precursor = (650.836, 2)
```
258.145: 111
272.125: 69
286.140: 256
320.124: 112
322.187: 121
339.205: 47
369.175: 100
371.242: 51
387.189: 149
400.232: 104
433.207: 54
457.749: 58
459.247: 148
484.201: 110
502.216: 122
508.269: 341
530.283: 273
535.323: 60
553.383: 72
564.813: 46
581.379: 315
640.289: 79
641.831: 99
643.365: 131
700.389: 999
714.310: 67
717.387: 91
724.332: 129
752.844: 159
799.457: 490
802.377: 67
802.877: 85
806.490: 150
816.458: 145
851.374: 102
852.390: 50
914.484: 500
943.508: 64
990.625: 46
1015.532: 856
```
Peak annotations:
322.187 → y2 +FR
459.247 → y3 +H
530.283 → y4 +A
643.365 → y5 +L
700.389 → y6 +G
799.457 → y7 +V
400.232 → y7^2
914.484 → y8 +D
457.749 → y8^2
1015.532 → y9 +T
508.269 → y9^2
564.813 → y10^2 +I
286.140 → b3 +DGI
387.189 → b4 +T
502.216 → b5 +D
369.175 → b4-H2O
484.201 → b5-H2O
640.289 → b7-H2O
258.145 → a3
641.831 → parent-H2O^2
272.125 → DVG internal
Rank 1: DGITDVGLAHFR
Reliability: very high, 99%
Modified residues: none; Calculated monoisotopic mass: 1299.6571 Da; Share of listed intensity explained: 73%; Protein match: Restriction/modification enzyme (MXAN_1808, Q1DBB9); Position in protein: 1439-1450; Species: Myxococcus xanthus; Precursor neutral mass: 1299.657 Da; Stretches of unproven order: D1-G2, F11-R12
Looks chimeric with: RLTPLPQLAGPQTATVVGPAGEEIHTDEHGR (5+), giving b3 371.242, b5 581.379, b7 806.490, y7 851.374

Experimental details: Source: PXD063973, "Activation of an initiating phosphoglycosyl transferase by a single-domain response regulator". The sample material stems from Myxococcus xanthus DK 1622. Sample details: strain: DK1622 background; material: cells. The peptides come from proteins digested with trypsin. How were the spectra acquired? On Orbitrap Exploris 480, using HCD.